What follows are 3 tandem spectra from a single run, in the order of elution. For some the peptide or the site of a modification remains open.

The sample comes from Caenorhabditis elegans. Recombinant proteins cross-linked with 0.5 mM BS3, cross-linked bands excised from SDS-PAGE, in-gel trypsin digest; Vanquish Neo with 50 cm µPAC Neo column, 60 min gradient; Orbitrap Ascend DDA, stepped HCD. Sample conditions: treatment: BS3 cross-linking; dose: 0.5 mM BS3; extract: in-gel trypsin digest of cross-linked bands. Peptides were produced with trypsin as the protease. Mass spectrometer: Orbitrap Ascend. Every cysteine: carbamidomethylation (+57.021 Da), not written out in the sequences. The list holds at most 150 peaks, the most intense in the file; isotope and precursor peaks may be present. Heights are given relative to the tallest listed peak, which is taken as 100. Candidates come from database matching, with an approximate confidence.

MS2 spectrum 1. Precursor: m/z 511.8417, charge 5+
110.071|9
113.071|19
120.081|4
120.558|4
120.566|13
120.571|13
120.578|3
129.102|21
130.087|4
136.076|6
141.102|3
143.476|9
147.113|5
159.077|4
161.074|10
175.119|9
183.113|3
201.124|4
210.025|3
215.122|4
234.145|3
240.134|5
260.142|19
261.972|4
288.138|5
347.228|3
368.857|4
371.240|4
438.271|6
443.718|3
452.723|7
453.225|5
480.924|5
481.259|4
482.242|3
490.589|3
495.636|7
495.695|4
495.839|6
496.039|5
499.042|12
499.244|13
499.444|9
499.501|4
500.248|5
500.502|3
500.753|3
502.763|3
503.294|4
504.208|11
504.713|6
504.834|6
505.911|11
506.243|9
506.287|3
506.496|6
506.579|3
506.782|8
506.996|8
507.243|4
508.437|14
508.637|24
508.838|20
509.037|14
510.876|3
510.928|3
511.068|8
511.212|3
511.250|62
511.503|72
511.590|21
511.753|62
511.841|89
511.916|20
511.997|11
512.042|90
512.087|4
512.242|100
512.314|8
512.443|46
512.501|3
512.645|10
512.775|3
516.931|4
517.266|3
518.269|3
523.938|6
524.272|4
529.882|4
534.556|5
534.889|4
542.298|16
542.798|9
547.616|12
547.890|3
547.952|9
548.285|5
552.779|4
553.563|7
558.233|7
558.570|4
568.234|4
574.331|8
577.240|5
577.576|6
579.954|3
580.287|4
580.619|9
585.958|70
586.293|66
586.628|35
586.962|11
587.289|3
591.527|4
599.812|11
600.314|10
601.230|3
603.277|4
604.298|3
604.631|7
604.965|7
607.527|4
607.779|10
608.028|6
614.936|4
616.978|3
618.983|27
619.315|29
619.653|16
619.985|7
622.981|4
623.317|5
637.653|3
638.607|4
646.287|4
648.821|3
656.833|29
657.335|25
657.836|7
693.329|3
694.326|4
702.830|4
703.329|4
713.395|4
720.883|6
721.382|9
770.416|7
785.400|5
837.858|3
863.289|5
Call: no confident match
Neutral mass: 2554.172 Da

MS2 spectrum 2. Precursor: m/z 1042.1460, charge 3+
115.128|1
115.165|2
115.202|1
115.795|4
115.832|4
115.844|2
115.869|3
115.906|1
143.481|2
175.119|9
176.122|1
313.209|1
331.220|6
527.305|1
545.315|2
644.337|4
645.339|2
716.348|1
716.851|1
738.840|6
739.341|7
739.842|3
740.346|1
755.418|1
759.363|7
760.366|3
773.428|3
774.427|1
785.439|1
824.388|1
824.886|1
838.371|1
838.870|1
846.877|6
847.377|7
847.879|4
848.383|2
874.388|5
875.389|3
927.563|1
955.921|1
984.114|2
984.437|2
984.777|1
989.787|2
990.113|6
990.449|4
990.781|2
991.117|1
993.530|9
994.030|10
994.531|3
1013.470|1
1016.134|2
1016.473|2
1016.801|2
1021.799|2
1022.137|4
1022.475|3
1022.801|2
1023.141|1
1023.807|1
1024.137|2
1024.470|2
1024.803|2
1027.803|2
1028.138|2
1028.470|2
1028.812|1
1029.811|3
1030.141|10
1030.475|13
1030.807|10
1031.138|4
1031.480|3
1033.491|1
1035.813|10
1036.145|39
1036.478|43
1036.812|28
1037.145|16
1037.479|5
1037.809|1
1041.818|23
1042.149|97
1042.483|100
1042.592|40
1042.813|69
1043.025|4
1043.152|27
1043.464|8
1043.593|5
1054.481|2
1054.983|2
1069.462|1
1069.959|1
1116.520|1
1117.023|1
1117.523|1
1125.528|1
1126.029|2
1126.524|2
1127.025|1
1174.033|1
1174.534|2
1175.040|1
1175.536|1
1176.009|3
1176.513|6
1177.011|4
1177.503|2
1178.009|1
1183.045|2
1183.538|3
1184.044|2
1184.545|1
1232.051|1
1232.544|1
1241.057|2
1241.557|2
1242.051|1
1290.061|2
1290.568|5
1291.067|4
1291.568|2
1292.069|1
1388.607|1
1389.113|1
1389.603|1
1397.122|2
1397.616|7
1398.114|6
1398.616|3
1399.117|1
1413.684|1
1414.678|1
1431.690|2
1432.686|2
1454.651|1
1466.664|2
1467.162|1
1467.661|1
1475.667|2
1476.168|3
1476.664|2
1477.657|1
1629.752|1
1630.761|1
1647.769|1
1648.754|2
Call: RALTSDDDRPYADTDSMPEVDLDVDRR isolated at M+1 (90%)
Modified residues: none; Formula: C127H203N39O51S; Protein: Chromosome condensation protein dpy-27 (dpy-27, P48996); Protein positions: 7-33; Neutral mass: 3123.416 Da (M+1 peak)
Fragment ions: y_1+ = 175.119; y_1+ isotope = 176.122; y_2-H2O+ = 313.209; y_2+ = 331.220; y_4-H2O+ = 527.305; y_4+ = 545.315; b_6+ = 644.337; b_6+ isotope = 645.339; y_12++ = 716.348; y_12++ isotope = 716.851; b_13++ = 738.840; b_13++ isotope = 739.341; b_13++ 2nd isotope = 739.842; b_13++ 3rd isotope = 740.346; y_6-H2O+ = 755.418; b_7+ = 759.363; b_7+ isotope = 760.366; y_6+ = 773.428; y_6+ isotope = 774.427; y_14++ = 824.388; y_14++ isotope = 824.886; b_15-NH3++ = 838.371; b_15-NH3++ isotope = 838.870; b_15++ = 846.877; b_15++ isotope = 847.377; b_15++ 2nd isotope = 847.879; b_15++ 3rd isotope = 848.383; b_8+ = 874.388; b_8+ isotope = 875.389; b_17++ = 955.921; y_26+++ = 989.787; y_26+++ isotope = 990.113; y_26+++ 2nd isotope = 990.449; y_26+++ 3rd isotope = 990.781; b_9-NH3+ = 1013.470; prec-H2O+++ = 1035.813; prec-NH3+++ = 1036.145; prec-NH3+++ isotope = 1036.478; prec-NH3+++ 2nd isotope = 1036.812; prec-NH3+++ 3rd isotope = 1037.145; prec+++ = 1041.818; prec+++ isotope = 1042.149; prec+++ 2nd isotope = 1042.483; prec+++ 3rd isotope = 1042.813; y_19-H2O++ = 1116.520; y_19-H2O++ isotope = 1117.023; y_19-H2O++ 2nd isotope = 1117.523; y_19++ = 1125.528; y_19++ isotope = 1126.029; y_19++ 2nd isotope = 1126.524; y_19++ 3rd isotope = 1127.025; y_20-H2O++ = 1174.033; y_20-NH3++ = 1174.534; y_20-NH3++ isotope = 1175.040; y_20-NH3++ 2nd isotope = 1175.536; b_21++ = 1176.009; b_21++ isotope = 1176.513; b_21++ 2nd isotope = 1177.011; b_21++ 3rd isotope = 1177.503; y_20++ = 1183.045; y_20++ isotope = 1183.538; y_20++ 2nd isotope = 1184.044; y_20++ 3rd isotope = 1184.545; y_21-NH3++ = 1232.051; y_21-NH3++ isotope = 1232.544; b_23++ = 1290.061; b_23++ isotope = 1290.568; b_23++ 2nd isotope = 1291.067; b_23++ 3rd isotope = 1291.568; b_25-NH3++ = 1388.607; b_25-NH3++ isotope = 1389.113; b_25-NH3++ 2nd isotope = 1389.603; b_25++ = 1397.122; b_25++ isotope = 1397.616; b_25++ 2nd isotope = 1398.114; b_25++ 3rd isotope = 1398.616; y_12-H2O+ = 1413.684; y_12-H2O+ isotope = 1414.678; y_12+ = 1431.690; y_12+ isotope = 1432.686; y_26-NH3++ = 1475.667; y_26-NH3++ isotope = 1476.168; y_26-NH3++ 2nd isotope = 1476.664; y_14-H2O+ = 1629.752; y_14-H2O+ isotope = 1630.761; y_14+ = 1647.769

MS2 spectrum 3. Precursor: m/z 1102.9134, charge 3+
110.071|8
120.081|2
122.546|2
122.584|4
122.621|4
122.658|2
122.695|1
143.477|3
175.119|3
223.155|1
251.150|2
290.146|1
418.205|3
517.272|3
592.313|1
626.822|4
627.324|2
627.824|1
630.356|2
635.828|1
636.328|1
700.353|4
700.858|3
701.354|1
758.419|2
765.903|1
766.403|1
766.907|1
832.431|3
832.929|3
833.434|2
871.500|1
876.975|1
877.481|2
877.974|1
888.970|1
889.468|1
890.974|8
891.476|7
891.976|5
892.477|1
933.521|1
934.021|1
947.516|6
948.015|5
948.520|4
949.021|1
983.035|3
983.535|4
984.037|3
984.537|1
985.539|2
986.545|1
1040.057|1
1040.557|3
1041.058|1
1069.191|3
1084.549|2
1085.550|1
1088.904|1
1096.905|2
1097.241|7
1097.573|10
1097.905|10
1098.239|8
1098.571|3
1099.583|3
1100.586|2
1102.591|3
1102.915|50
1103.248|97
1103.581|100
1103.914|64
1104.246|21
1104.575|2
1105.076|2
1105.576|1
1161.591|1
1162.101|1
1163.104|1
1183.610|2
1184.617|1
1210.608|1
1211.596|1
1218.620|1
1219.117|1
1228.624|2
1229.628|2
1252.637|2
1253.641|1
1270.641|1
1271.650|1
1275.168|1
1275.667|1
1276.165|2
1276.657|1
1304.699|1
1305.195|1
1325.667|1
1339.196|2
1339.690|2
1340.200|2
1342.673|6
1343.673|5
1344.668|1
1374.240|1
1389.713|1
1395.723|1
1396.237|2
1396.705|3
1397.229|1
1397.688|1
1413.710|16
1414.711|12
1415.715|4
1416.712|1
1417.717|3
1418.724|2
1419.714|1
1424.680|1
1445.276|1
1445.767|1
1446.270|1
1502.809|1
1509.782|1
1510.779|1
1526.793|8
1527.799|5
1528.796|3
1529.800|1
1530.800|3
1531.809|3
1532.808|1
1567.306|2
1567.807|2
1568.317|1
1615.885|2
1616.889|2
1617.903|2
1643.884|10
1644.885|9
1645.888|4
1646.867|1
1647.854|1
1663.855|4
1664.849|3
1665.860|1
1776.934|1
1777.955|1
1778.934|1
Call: none found
Neutral mass: 3305.718 Da